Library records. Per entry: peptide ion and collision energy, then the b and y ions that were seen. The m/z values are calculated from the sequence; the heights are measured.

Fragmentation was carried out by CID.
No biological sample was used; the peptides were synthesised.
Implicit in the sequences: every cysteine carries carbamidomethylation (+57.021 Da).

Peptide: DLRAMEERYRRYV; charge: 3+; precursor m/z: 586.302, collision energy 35
```text
193.113|1 "b3++"
219.129|1 "y3++"
229.118|18 "b2"
281.150|3 "y2"
294.152|1 "b5++"
297.180|3 "y4++"
378.711|5 "y5++"
385.219|18 "b3"
423.195|3 "b7++"
437.251|12 "y3"
456.257|4 "b4"
456.762|49 "y6++"
501.245|27 "b8++"
521.283|100 "y7++"
587.297|1 "b5"
593.352|4 "y4"
651.325|22 "y9++"
660.828|7 "b10++"
686.843|31 "y10++"
716.340|97 "b6"
756.415|19 "y5"
764.894|33 "y11++"
820.410|17 "b12++"
821.436|16 "y12++"
845.382|24 "b7"
912.516|2 "y6"
1001.483|1 "b8"
1041.559|1 "y7"
1164.547|1 "b9"
1170.601|1 "y8"
1320.648|1 "b10"
```

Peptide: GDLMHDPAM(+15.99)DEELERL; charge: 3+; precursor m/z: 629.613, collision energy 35
```text
209.126|1 "y3++"
265.668|1 "y4++"
286.140|4 "b3"
288.203|24 "y2"
330.190|2 "y5++"
335.137|1 "b6++"
394.711|1 "y6++"
417.180|59 "b4"
417.246|59 "y3"
419.182|11 "b8++"
452.225|8 "y7++"
492.699|75 "b9++"
525.742|44 "y8++"
530.330|82 "y4"
550.213|46 "b10++"
554.239|7 "b5"
561.261|2 "y9++"
609.787|23 "y10++"
614.734|100 "b11++"
659.372|80 "y5"
667.301|5 "y11++"
669.266|16 "b6"
679.255|91 "b12++"
735.797|52 "b13++"
735.830|52 "y12++"
766.319|1 "b7"
788.415|17 "y6"
800.319|26 "b14++"
801.350|26 "y13++"
837.356|27 "b8"
857.892|10 "y14++"
878.369|74 "b15++"
903.442|47 "y7"
915.406|1 "y15++"
984.391|17 "b9"
1050.477|4 "y8"
1099.418|5 "b10"
1228.461|4 "b11"
1357.504|2 "b12"
```

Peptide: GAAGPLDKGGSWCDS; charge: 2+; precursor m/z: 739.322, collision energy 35
```text
221.077|1 "y2"
257.124|3 "b4"
354.177|1 "b5"
381.107|21 "y3"
384.206|1 "b9++"
448.682|1 "y8++"
456.233|1 "b11++"
467.261|10 "b6"
506.195|1 "y9++"
549.272|6 "b12++"
567.187|11 "y4"
582.288|12 "b7"
611.264|44 "y11++"
629.288|24 "b13++"
639.775|56 "y12++"
654.219|6 "y5"
675.293|56 "y13++"
686.801|100 "b14++"
710.383|11 "b8"
710.812|11 "y14++"
711.240|8 "y6"
767.405|5 "b9"
768.262|12 "y7"
824.426|14 "b10"
896.357|14 "y8"
911.458|18 "b11"
1011.384|18 "y9"
1097.537|41 "b12"
1124.468|2 "y10"
1221.521|19 "y11"
1257.568|5 "b13"
1278.542|5 "y12"
1349.579|1 "y13"
1372.595|1 "b14"
```